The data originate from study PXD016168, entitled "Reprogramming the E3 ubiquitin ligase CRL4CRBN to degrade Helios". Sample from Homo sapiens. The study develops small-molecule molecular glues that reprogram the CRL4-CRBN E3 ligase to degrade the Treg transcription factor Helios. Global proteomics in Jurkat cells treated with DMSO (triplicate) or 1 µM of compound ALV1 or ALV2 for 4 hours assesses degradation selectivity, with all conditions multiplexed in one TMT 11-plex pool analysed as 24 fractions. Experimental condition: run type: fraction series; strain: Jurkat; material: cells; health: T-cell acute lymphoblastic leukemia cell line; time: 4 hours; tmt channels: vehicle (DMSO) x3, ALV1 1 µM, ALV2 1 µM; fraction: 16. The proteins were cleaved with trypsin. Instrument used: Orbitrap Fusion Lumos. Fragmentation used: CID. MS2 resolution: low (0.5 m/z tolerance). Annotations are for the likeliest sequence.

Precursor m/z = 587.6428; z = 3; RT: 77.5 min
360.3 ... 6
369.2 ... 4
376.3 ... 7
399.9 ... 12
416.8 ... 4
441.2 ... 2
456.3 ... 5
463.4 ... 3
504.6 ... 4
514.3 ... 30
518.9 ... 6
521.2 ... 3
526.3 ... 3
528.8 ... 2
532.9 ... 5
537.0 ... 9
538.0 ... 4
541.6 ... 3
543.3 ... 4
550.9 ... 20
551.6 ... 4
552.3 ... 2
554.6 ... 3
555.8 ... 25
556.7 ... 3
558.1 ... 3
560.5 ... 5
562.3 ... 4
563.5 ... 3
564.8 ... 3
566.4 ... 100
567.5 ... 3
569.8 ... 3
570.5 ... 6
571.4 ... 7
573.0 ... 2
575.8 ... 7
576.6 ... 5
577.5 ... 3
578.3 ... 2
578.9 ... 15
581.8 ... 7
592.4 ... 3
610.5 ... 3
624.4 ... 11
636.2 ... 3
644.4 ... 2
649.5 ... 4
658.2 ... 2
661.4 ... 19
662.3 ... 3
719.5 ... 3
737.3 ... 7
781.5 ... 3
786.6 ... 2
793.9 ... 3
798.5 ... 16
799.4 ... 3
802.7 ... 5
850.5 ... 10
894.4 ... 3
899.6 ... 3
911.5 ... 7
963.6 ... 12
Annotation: y6++ = 399.9 | y4 = 514.3 | b7++ = 550.9 | b8++ = 624.4 | y5-NH3 = 644.4 | y5 = 661.4 | y5 13C = 662.3 | y6 = 798.5 | y6 13C = 799.4 | b5 = 850.5 | y7 = 911.5 | b6 = 963.6
Leading candidate: [TMT6plex]-M[Oxidation]MQTILHFPQNR - 50%; alternatively [TMT6plex]-MM[Oxidation]QTILHFPQNR - 50%
The peaks do not settle the modification site.